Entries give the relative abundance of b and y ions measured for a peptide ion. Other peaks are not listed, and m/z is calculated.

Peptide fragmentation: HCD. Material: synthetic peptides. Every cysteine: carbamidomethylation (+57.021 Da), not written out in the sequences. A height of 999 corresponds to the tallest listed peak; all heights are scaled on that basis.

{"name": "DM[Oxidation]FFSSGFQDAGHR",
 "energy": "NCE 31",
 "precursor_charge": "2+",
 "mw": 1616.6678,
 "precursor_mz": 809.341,
 "data": [[175.12,136,"y1"],[263.07,999,"b2"],[312.18,56,"y2"],[369.20,120,"y3"],[410.14,523,"b3"],[415.70,8,"y7 2+"],[440.24,357,"y4"],[444.21,10,"y8 2+"],[487.73,29,"y9 2+"],[531.24,54,"y10 2+"],[555.26,142,"y5"],[557.21,57,"b4"],[604.78,55,"y11 2+"],[644.24,20,"b5"],[678.31,79,"y12 2+"],[683.32,158,"y6"],[731.27,7,"b6"],[751.83,20,"y13 2+"],[788.29,7,"b7"],[830.39,123,"y7"],[887.41,389,"y8"],[974.44,456,"y9"],[1061.48,935,"y10"],[1208.54,450,"y11"],[1355.61,233,"y12"],[1443.56,5,"b13"]]}

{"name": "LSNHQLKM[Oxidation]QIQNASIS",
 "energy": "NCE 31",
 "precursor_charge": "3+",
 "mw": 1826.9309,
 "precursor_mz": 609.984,
 "data": [[106.05,999,"y1"],[110.07,261,"Imm-H"],[201.12,470,"b2"],[219.13,871,"y2"],[452.23,161,"b4"],[548.78,262,"b9 2+"],[580.28,338,"b5"],[605.32,538,"b10 2+"],[669.35,692,"b11 2+"],[693.37,596,"b6"],[726.37,753,"b12 2+"],[761.89,558,"b13 2+"],[805.41,936,"b14 2+"],[821.46,160,"b7"],[1096.56,77,"b9"],[1209.64,82,"b10"]]}

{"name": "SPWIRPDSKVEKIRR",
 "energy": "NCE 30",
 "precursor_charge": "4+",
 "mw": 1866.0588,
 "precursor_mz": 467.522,
 "data": [[175.12,78,"y1"],[185.09,61,"b2"],[286.70,25,"y4 2+"],[320.68,11,"b5 2+"],[339.22,66,"y8 3+"],[351.22,10,"y5 2+"],[371.17,12,"b3"],[400.76,27,"y6 2+"],[409.91,5,"y10 3+"],[444.30,5,"y3"],[461.94,60,"y11 3+"],[464.81,6,"y7 2+"],[499.64,310,"y12 3+"],[508.32,48,"y8 2+"],[561.67,999,"y13 3+"],[564.99,12,"b14 3+"],[565.84,3,"y9 2+"],[594.02,137,"y14 3+"],[614.36,40,"y10 2+"],[852.44,10,"b7"]]}

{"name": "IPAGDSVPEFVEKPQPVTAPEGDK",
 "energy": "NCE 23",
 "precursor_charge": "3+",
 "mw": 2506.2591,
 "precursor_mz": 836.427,
 "data": [[147.11,122,"y1"],[211.14,419,"b2"],[282.18,97,"b3"],[319.16,177,"y3"],[454.23,196,"b5"],[545.26,303,"y5"],[569.79,292,"y11 2+"],[633.84,171,"y12 2+"],[640.33,657,"b7"],[816.41,204,"y8"],[866.43,154,"b9"],[913.46,326,"y9"],[934.48,999,"y17 2+"],[1013.49,221,"b10"],[1027.53,161,"y19 2+"],[1113.55,264,"y21 2+"],[1138.57,455,"y11"],[1149.07,216,"y22 2+"],[1241.60,138,"b12"]]}

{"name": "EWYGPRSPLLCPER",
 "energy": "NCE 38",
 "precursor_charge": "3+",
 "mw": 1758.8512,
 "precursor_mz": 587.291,
 "data": [[175.12,424,"y1"],[201.11,36,"y3 2+"],[281.13,25,"y4 2+"],[304.16,45,"y2"],[316.13,72,"b2"],[401.21,544,"y3"],[442.74,9,"y7 2+"],[561.24,505,"y4"],[564.30,20,"y9 2+"],[612.83,243,"y10 2+"],[641.34,730,"y11 2+"],[674.33,400,"y5"],[722.87,999,"y12 2+"],[787.41,69,"y6"],[815.91,60,"y13 2+"],[884.47,241,"y7"],[971.50,153,"y8"],[1086.54,27,"b9"],[1199.62,12,"b10"]]}

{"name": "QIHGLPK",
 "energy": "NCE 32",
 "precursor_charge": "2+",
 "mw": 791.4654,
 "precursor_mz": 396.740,
 "data": [[147.11,280,"y1"],[242.15,28,"b2"],[244.17,999,"y2"],[275.16,20,"b5 2+"],[276.17,365,"y5 2+"],[332.71,31,"y6 2+"],[357.25,71,"y3"],[414.27,351,"y4"],[436.23,70,"b4"],[549.31,103,"b5"],[551.33,400,"y5"],[646.37,44,"b6"],[664.41,39,"y6"]]}